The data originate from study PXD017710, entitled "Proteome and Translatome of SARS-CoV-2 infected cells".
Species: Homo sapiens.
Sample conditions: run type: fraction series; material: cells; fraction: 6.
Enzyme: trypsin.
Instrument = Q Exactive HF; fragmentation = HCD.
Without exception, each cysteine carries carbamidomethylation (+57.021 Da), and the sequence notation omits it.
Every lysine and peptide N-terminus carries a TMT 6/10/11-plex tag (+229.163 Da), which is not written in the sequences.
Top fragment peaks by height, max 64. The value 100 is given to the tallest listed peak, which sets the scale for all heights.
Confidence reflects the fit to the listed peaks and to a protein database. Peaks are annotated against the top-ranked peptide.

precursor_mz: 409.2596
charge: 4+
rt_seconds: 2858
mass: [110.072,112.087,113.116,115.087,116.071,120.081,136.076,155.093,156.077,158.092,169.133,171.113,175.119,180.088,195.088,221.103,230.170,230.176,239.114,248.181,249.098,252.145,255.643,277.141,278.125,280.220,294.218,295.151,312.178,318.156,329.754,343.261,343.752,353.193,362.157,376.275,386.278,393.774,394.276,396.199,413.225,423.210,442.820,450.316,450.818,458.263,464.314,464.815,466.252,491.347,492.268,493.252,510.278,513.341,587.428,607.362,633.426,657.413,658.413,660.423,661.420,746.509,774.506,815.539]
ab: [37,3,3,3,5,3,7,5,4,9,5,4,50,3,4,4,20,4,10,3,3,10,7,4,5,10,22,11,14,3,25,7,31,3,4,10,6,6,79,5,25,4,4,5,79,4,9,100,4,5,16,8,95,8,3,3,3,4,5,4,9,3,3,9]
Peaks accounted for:
- Imm-H, 110.07
- Imm-R-NH3, 112.09
- y1-NH3, 158.09
- y1, 175.12
- int TH-H2O, 221.10
- tag ion, 230.17
- int TH, 239.11
- y4²⁺, 255.64
- b1²⁺, 294.22
- y2-NH3, 295.15
- y2, 312.18
- b2²⁺, 343.75
- y3-NH3, 396.20
- y3, 413.23
- b4²⁺, 464.82
- y8-NH3²⁺, 466.25
- y4-H2O, 492.27
- y4-NH3, 493.25
- y4, 510.28
- b5²⁺, 513.34
- b1, 587.43
- b3, 815.54
Top hit: KVELPVPTHR (99%)
Modified residues: only the fixed ones
Theoretical neutral mass: 1633.0081 Da
Precursor mass error: +0.7 ppm
Matched intensity: 57%
From protein: Large ribosomal subunit protein uL4m (MRPL4, Q9BYD3)
Position in protein: 50-59
Taxon: Homo sapiens
Neutral mass: 1633.009 Da
Residues whose order the peaks leave open: none